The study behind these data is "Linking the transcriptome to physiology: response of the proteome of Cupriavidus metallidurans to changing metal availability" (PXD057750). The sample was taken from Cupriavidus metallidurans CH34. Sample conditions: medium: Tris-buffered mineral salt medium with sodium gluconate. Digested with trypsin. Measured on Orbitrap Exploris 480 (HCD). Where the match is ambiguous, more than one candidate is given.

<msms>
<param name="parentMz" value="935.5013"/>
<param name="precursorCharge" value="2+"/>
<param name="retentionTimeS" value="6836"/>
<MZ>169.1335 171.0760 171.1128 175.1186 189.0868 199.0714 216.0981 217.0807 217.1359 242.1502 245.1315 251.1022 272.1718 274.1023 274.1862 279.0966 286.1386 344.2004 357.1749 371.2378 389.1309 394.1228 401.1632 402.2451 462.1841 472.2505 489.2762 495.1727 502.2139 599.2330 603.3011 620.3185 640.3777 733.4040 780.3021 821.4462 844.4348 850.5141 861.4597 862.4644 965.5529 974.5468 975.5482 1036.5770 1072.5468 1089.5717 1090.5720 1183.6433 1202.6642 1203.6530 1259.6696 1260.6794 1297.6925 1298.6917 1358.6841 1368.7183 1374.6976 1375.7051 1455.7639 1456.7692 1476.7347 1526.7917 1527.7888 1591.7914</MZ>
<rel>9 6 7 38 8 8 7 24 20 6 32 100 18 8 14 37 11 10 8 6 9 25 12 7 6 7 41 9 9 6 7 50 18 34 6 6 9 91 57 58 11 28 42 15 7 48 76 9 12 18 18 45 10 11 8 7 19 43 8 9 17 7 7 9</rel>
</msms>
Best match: IMVASANFADPLPTAVPR
Probability correct: 0.99
Also possible: none found
Calculated mass: 1868.9819 Da | Share of listed intensity explained: 24% | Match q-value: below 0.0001 | Source protein: Uncharacterized protein (Rmet_2450, Q1LKJ9) | Location: 120-137 | Observed mass: 1868.988 Da | Residues whose order the peaks leave open: I1-M2, A9-D10, P11-L12, P13-A15
Annotation:
m/z 850.51: y8
m/z 175.12: y1
m/z 245.13: b2
m/z 217.14: a2
m/z 640.38: y6
m/z 272.17: y2
m/z 1036.58: y10
m/z 1298.69: y12 iso1
m/z 1297.69: y12
m/z 344.20: b3
m/z 1183.64: y11
m/z 1456.77: y14 iso1
m/z 1455.76: y14
m/z 1527.79: y15 iso1
m/z 1368.72: y13
m/z 1526.79: y15
m/z 371.24: y3